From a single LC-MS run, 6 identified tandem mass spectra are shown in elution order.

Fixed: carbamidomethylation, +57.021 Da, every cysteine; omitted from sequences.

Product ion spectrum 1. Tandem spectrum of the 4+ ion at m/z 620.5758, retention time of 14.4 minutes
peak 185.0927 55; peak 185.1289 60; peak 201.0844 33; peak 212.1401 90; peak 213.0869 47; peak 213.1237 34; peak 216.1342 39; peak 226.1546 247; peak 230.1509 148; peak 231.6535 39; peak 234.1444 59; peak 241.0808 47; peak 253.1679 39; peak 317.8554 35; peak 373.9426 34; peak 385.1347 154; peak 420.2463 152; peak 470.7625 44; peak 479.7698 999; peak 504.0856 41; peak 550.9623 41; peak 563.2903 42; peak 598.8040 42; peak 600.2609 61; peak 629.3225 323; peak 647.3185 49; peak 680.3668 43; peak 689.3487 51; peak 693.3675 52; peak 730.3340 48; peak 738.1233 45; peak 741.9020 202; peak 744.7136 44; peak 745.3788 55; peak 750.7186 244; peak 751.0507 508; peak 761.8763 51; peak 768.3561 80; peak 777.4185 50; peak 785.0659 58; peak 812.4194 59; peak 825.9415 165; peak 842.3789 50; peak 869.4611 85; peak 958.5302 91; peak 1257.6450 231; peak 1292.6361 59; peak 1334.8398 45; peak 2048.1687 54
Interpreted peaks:
234.1444 y2
420.2463 y4
689.3487 y7
958.5302 y9
479.7698 y9++
1257.6450 y12
629.3225 y12++
693.3675 y13++
741.9020 y14++
777.4185 y15++
825.9415 y16++
550.9623 y16+++
869.4611 y17++
750.7186 y22+++
563.2903 y22++++
230.1509 b2
216.1342 y2-H2O
470.7625 y9-H2O++
212.1401 b2-H2O
213.1237 b2-NH3
185.0927 SP internal
213.0869 PD internal
226.1546 PK internal
385.1347 PDGN[+0.9840] internal
600.2609 PDGN[+0.9840]KS internal
751.0507 y22+++ isotope
Proposed sequence: KTPDGN[+0.9840]KSPAPKPSDLRPGDVSSK
P(correct): 0.90
Chemical formula: C105H175N31O38; Calculated monoisotopic mass: 2478.2714 Da; Error: +1.1 ppm; Explained intensity: 79%

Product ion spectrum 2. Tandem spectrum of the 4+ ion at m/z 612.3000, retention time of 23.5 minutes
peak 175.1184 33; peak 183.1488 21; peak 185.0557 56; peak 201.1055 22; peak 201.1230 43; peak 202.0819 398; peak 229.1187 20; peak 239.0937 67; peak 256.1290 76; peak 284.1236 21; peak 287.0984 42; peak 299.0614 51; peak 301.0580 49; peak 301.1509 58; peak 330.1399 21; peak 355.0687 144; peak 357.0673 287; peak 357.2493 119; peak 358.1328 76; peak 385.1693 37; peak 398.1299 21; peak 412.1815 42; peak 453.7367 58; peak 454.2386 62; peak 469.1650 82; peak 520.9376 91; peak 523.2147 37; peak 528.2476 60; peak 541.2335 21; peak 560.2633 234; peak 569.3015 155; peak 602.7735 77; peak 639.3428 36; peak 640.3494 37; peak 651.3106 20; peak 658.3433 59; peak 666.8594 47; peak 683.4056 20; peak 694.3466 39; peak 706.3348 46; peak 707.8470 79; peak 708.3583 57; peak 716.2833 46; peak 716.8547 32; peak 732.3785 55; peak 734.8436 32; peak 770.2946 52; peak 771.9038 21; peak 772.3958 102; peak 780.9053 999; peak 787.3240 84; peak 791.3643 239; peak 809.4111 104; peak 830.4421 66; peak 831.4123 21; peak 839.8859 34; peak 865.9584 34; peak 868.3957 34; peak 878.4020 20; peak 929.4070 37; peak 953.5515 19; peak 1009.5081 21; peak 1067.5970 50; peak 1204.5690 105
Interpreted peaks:
357.2493 y3
683.4056 y6
953.5515 y8
1067.5970 y9
666.8594 y11++
732.3785 y12++
780.9053 y13++
520.9376 y13+++
830.4421 y14++
865.9584 y15++
202.0819 b2
301.1509 b3
716.2833 b7
787.3240 b8
658.3433 y11-NH3++
771.9038 y13-H2O++
772.3958 y13-NH3++
185.0557 b2-NH3
284.1236 b3-NH3
412.1815 b4-H2O
770.2946 b8-NH3
201.1230 VE-CO internal
229.1187 VE internal
287.0984 GDN internal
358.1328 GDNA internal
Proposed sequence: SNVEGDNAVPMQHNNRPTQPLK
P(correct): 0.99
Chemical formula: C101H164N34O35S; Calculated monoisotopic mass: 2445.1819 Da; Error: -4.5 ppm; Explained intensity: 50%

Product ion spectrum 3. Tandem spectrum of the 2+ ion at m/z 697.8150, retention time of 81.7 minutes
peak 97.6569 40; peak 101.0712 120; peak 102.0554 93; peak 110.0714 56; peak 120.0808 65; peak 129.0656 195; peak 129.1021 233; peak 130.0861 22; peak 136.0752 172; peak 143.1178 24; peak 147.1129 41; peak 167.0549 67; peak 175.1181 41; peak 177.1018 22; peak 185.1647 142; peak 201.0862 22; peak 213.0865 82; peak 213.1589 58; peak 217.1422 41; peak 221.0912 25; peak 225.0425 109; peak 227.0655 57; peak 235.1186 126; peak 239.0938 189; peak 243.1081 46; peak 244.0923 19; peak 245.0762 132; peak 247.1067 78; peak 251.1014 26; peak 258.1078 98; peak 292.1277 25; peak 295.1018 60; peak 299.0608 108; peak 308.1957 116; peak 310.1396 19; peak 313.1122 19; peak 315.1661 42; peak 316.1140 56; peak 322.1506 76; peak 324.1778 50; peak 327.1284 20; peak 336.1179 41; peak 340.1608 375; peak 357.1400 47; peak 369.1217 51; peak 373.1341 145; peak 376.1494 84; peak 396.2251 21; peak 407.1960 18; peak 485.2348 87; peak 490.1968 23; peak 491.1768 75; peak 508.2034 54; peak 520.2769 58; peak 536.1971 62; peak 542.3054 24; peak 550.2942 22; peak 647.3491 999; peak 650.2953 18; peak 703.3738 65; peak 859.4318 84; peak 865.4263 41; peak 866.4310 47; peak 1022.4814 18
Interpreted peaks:
243.1081 y2
340.1608 y3
550.2942 y5
647.3491 y6
324.1778 y6++
859.4318 y8
129.0656 b2
258.1078 b3
373.1341 b4
536.1971 b5
322.1506 y3-H2O
101.0712 a2
508.2034 a5
201.0862 AE internal
213.0865 PD internal
227.0655 ED-H2O internal
235.1186 PH internal
245.0762 ED internal
308.1957 PPI internal
310.1396 PDP internal
316.1140 AED internal
376.1494 DYP internal
491.1768 DYPD internal
520.2769 PDPPI internal
542.3054 PPIPH internal
102.0554 imm(E)
110.0714 imm(H)
136.0752 imm(Y)
Proposed sequence: GAEDYPDPPIPHS
P(correct): 0.99
Chemical formula: C62H87N15O22; Calculated monoisotopic mass: 1393.6150 Da; Error: +0.3 ppm; Explained intensity: 64%

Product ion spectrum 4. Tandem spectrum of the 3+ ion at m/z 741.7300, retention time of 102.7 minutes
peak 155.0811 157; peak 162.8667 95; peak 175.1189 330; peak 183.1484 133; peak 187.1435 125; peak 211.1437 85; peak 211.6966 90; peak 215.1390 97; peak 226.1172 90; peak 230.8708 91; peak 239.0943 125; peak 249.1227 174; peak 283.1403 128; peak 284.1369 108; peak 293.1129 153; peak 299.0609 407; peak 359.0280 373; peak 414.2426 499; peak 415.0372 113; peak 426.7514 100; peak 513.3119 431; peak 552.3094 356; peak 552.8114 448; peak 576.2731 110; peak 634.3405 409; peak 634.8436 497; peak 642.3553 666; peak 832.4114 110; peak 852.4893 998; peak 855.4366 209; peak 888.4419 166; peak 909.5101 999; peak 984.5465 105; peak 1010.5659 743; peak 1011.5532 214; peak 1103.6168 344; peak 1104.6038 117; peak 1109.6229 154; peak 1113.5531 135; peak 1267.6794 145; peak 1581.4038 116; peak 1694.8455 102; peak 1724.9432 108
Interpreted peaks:
175.1189 y1
414.2426 y4
513.3119 y5
642.3553 y6
852.4893 y8
426.7514 y8++
909.5101 y9
1010.5659 y10
1109.6229 y11
293.1129 b2
888.4419 b8
1113.5531 b10
855.4366 b16++
155.0811 GP internal
183.1484 PL-CO internal
211.1437 PL internal
226.1172 PQ internal
283.1403 GPQ internal
Proposed sequence: YEKPLAEGPQVTGPIEVPAAR picked at isotope +1
P(correct): 0.90
Chemical formula: C100H160N26O31; Calculated monoisotopic mass: 2221.1743 Da; Explained intensity: 55%

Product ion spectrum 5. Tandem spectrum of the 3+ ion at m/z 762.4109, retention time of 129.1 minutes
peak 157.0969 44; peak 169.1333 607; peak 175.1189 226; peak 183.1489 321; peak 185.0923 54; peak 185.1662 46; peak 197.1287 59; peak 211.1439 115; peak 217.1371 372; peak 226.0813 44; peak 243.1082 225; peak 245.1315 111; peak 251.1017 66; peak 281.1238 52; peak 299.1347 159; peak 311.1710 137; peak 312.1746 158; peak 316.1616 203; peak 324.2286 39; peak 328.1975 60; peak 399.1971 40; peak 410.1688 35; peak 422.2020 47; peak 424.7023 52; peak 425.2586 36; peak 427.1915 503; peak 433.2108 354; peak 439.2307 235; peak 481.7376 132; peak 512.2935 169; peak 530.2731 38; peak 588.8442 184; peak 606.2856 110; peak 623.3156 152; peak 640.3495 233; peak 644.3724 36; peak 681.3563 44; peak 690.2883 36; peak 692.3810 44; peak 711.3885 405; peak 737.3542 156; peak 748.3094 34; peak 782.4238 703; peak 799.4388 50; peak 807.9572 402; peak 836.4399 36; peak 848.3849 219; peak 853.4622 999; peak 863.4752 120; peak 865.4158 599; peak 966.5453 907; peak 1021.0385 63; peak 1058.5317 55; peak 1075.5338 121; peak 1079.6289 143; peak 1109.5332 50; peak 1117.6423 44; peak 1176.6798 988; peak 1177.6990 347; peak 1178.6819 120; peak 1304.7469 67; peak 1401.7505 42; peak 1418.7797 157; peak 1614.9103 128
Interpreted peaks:
175.1189 y1
312.1746 y2
425.2586 y3
512.2935 y4
640.3495 y5
711.3885 y6
782.4238 y7
853.4622 y8
966.5453 y9
1079.6289 y10
1176.6798 y11
588.8442 y11++
1304.7469 y12
1418.7797 y13
1614.9103 y15
807.9572 y15++
1021.0385 y19++
245.1315 b2
1109.5332 b10
836.4399 y8-NH3
1401.7505 y13-NH3
799.4388 y15-NH3++
863.4752 y16-NH3++
217.1371 a2
157.0969 PS-CO internal
169.1333 PV-CO internal
183.1489 PI-CO internal
185.0923 PS internal
197.1287 PV internal
211.1439 PI internal
243.1082 NQ internal
281.1238 PSN-H2O internal
299.1347 PSN internal
311.1710 PVN internal
324.2286 PIL internal
427.1915 PSNQ internal
439.2307 NQPV internal
623.3156 PSNQPV internal
Proposed sequence: LMPSNQPVNQPILAAAQSLHR
P(correct): 0.99
Chemical formula: C99H165N31O29S; Calculated monoisotopic mass: 2284.2110 Da; Error: -0.1 ppm; Explained intensity: 75%

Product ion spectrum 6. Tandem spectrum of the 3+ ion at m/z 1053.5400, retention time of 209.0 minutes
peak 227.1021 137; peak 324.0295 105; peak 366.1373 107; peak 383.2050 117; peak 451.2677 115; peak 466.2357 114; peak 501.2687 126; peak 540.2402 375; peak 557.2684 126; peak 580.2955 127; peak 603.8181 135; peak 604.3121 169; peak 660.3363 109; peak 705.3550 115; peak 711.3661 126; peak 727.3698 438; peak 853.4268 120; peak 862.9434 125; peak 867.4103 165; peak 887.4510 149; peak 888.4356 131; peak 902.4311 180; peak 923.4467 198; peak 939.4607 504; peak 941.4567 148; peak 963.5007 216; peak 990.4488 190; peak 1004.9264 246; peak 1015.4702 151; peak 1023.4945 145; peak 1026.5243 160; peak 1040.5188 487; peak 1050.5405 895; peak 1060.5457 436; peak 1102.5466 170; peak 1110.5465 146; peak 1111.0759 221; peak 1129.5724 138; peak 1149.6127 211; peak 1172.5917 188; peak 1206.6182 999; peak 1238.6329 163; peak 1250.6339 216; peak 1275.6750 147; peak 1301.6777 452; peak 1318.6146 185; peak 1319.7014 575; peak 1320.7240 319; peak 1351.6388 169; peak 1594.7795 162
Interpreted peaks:
451.2677 y3
727.3698 y5
963.5007 y7
1050.5405 y8
1149.6127 y9
1206.6182 y10
603.8181 y10++
1319.7014 y11
1301.6777 y22++
557.2684 b5
939.4607 b8
1040.5188 b9
1250.6339 b11
853.4268 y14-NH3++
540.2402 b5-NH3
1023.4945 b9-NH3
383.2050 PWV internal
Proposed sequence: KAENNPWVTPIADQFQLGVSHVFEYIR
P(correct): 0.90
Chemical formula: C146H216N38O41; Calculated monoisotopic mass: 3157.5985 Da; Error: -0.1 ppm; Explained intensity: 53%

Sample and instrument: Species sampled: Homo sapiens. Peptide fragmentation: HCD.